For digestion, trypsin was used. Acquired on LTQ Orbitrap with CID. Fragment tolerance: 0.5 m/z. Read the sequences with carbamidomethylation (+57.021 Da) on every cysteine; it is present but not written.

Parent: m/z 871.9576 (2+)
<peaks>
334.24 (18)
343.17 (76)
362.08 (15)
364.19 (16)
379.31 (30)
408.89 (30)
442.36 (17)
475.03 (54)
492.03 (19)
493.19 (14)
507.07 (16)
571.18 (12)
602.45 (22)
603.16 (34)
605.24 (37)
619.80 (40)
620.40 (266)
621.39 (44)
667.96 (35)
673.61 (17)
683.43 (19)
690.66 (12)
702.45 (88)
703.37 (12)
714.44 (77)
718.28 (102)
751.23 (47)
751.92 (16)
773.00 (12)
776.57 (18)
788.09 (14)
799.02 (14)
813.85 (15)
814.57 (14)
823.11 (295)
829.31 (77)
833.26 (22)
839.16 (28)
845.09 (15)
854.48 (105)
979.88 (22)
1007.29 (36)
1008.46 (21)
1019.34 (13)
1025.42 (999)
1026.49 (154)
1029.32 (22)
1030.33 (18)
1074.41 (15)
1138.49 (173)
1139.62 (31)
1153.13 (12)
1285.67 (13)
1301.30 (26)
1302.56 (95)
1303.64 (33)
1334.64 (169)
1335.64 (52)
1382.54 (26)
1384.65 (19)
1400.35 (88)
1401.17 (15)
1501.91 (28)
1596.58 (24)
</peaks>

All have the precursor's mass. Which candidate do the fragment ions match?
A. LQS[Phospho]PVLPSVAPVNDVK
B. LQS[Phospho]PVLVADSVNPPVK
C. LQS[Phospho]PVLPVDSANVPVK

Candidate C. Compare the matched b and y ions: 13 for A, 14 for B and 18 for C.

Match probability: 99%
Assignments: 343.17 -> y3+, 408.89 -> b3+, 605.24 -> b5+, 620.40 -> b6-H3PO4+, 621.39 -> b6-H3PO4+ M+1, 667.96 -> y13++, 702.45 -> y14-H3PO4++, 714.44 -> y7+, 718.28 -> b6+, 751.23 -> y14++, 823.11 -> prec-H3PO4++, 829.31 -> y8+, 1007.29 -> y10-H2O+, 1025.42 -> y10+, 1026.49 -> y10+ M+1, 1029.32 -> b9+, 1030.33 -> b9+ M+1, 1138.49 -> y11+, 1139.62 -> y11+ M+1, 1302.56 -> b13-H3PO4+, 1303.64 -> b13-H3PO4+ M+1, 1334.64 -> y13+, 1335.64 -> y13+ M+1, 1382.54 -> b13-H2O+, 1596.58 -> b15+